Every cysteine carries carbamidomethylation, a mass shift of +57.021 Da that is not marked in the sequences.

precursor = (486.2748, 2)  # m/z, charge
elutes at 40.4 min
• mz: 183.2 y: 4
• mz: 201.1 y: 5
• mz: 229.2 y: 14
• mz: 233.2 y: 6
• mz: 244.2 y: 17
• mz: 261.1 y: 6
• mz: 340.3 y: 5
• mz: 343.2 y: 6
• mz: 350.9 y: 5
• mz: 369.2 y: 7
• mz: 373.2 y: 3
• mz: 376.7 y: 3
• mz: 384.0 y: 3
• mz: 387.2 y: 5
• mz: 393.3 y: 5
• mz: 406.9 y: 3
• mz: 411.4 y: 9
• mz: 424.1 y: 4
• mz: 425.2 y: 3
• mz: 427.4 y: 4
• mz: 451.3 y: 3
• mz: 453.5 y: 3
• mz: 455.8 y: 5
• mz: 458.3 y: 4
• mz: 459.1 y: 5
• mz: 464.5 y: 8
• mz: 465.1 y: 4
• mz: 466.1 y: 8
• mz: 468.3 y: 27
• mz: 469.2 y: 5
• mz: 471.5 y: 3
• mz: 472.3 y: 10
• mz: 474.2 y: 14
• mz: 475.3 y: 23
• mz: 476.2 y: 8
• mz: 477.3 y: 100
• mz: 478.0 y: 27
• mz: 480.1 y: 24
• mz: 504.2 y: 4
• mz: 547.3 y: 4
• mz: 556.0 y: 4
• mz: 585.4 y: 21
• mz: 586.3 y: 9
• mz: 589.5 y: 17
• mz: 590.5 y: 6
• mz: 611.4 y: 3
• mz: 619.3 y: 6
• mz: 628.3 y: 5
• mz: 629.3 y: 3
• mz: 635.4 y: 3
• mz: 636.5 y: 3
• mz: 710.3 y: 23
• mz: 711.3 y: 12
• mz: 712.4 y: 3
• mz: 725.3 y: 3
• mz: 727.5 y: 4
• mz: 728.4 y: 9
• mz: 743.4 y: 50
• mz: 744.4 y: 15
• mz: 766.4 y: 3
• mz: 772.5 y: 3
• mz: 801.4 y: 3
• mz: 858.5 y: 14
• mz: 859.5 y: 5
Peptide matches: {"IDGTIEVPK": "very strong, 99%"}
Calculated mass: 970.5335 Da; Precursor mass error: +1.6 ppm; From protein: Beta-2-glycoprotein 1 (APOH, P02749); Organism: Homo sapiens; Measured neutral mass: 970.535 Da; Order taken from the database: G3-T4, P8-K9
Peak annotations: 201.1 -> a2; 229.2 -> b2; 244.2 -> y2; 343.2 -> y3; 369.2 -> b4-H2O; 387.2 -> b4; 472.3 -> y4; 477.3 -> precursor-H2O^2; 585.4 -> y5; 586.3 -> y5+i; 611.4 -> b6-H2O; 710.3 -> b7-H2O; 711.3 -> b7-H2O+i; 728.4 -> b7; 743.4 -> y7; 744.4 -> y7+i; 858.5 -> y8; 859.5 -> y8+i

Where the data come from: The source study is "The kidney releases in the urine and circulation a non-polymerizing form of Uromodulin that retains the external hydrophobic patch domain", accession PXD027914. The biological source of the sample is Homo sapiens. The protein sample was treated with trypsin for digestion. Which fragmentation method? CID. Low-resolution MS/MS; allow 0.5 m/z on fragment masses.